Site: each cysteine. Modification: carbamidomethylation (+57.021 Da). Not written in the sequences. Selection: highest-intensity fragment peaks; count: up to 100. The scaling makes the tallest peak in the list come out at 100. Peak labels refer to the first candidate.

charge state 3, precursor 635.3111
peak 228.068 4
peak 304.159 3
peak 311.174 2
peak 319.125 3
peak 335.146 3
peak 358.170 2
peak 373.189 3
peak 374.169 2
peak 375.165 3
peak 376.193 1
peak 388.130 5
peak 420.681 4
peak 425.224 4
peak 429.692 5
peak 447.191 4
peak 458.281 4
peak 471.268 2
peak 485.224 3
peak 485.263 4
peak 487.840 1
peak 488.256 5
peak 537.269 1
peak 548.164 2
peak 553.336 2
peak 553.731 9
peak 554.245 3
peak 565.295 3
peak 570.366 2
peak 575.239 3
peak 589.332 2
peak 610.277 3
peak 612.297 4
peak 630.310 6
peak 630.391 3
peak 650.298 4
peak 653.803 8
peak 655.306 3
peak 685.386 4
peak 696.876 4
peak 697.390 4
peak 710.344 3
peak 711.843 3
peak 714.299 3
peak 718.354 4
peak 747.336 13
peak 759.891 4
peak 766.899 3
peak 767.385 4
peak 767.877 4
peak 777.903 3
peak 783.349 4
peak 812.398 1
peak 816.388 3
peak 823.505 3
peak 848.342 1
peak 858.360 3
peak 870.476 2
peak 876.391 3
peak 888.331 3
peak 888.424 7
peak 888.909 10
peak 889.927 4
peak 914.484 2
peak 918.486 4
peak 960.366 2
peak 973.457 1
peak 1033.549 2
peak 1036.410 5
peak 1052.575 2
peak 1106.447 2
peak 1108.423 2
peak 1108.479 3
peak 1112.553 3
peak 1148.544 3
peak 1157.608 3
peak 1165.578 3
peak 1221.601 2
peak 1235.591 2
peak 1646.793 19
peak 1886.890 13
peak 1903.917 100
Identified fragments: 335.146 -> y2 +CR | 610.277 -> y4 +QF | 747.336 -> y5 +H | 374.169 -> y5++ | 1106.447 -> y8 +ACQ | 553.731 -> y8++ | 653.803 -> y10++ +SL | 710.344 -> y11++ +L | 1646.793 -> y13 +NL | 888.424 -> y14++ +E | 485.263 -> b4 | 685.386 -> b6 +LS | 1157.608 -> b10 | 858.360 -> y6-NH3 | 429.692 -> y6-NH3++ | 1903.917 -> precursor
Assignment: KENLLSLACQHQFCR - 0.99
Modifications: only the fixed ones
Molecular formula: C80H130N26O24S2
Calculated monoisotopic mass: 1902.9193 Da
Matched intensity: 47%
From protein: E3 ubiquitin-protein ligase ARIH2 (Arih2, Q9Z1K6)
Location: 147-161
Precursor neutral mass: 1902.911 Da
Order taken from the database: N3-L4, A8-Q10, Q12-F13, C14-R15

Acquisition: Taxon: Mus musculus. enzyme=trypsin. Measurements were performed with timsTOF Pro as the instrument. Fragment m/z values are singly charged equivalents where a charge could be assigned, and as recorded otherwise.